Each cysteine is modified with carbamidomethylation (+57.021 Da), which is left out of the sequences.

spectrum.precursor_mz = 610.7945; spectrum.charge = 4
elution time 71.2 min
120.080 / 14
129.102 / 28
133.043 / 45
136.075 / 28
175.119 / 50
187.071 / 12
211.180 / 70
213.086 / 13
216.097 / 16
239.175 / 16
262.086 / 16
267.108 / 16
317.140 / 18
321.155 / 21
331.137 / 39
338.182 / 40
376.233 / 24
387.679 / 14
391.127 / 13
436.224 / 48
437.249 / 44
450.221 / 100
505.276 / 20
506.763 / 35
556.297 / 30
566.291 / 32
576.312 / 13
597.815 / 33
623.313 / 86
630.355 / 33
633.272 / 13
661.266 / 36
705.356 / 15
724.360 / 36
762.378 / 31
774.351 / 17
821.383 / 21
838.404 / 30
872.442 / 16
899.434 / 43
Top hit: [Delta:H(2)C(2)]-VLHEAEGHIVTCETNTGEVYR (highly likely, 90%)
Mods: an acetaldehyde adduct on the N-terminus
Mass error: +0.0 ppm
Intensity explained: 76%
Cleavages seen: 16 of 20
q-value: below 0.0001
Protein's organism: Homo sapiens
Observed mass: 2439.149 Da
Residues the ladder does not order: V1-L2, T11-T14
Explained peaks: 133.043 is immonium C(cam), 136.075 is immonium Y, 175.119 is y1, 187.071 is int EG, 211.180 is a2, 216.097 is int TN, 239.175 is b2, 262.086 is int TC, 267.108 is int HE, 321.155 is y2-NH3, 338.182 is y2, 376.233 is b3, 391.127 is int TCE, 437.249 is y3, 450.221 is b8(2+), 505.276 is b4, 506.763 is b9(2+), 556.297 is b10(2+), 566.291 is y4, 576.312 is b5, 597.815 is b11-H2O(2+), 623.313 is y5, 705.356 is b6, 724.360 is y6, 762.378 is b7, 821.383 is y7-NH3, 838.404 is y7, 899.434 is b8

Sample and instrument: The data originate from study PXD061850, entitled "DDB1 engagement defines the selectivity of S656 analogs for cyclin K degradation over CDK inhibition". Material from Homo sapiens was analysed. The sample: strain: OCI-AML5; material: cells. The peptides result from digestion with trypsin. For these measurements the instrument was Q Exactive HF and fragmentation was done by HCD.